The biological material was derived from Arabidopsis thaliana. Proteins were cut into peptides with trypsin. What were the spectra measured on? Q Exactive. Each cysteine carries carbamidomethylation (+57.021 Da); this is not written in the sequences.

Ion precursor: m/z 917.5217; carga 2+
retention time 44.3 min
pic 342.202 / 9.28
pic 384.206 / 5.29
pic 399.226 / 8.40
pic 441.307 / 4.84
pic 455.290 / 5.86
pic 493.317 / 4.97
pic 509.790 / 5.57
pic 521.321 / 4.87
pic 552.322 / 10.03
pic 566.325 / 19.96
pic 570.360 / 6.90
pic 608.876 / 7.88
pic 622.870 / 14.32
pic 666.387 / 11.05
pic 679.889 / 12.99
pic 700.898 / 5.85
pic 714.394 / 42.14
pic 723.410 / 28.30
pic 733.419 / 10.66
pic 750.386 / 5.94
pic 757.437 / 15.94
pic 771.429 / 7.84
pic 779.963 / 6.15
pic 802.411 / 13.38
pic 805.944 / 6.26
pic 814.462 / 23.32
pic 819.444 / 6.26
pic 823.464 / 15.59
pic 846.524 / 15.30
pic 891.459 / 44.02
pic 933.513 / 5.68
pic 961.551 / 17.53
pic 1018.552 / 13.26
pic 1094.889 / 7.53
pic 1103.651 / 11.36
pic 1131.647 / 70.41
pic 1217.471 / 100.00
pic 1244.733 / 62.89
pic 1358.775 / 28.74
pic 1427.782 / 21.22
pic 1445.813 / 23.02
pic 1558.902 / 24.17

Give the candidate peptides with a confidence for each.
AKLKEYIDGLLNSISVA
Posterior probability: 99%

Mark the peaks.
1131.647 is b10+, 1244.733 is b11+, 714.394 is b13-H2O++, 1358.775 is b12+, 723.410 is b13++, 1558.902 is b14+, 814.462 is b15-H2O++, 1445.813 is b13+, 1427.782 is b13-H2O+, 566.325 is b10++, 961.551 is b8+, 823.464 is b15++, 846.524 is b7+, 622.870 is b11++, 1018.552 is b9+, 679.889 is b12++, 1103.651 is a10+, 733.419 is b6+, 399.226 is int. IDGL, 771.429 is b14-NH3++, 570.360 is b5+, 779.963 is b14++, 509.790 is b9++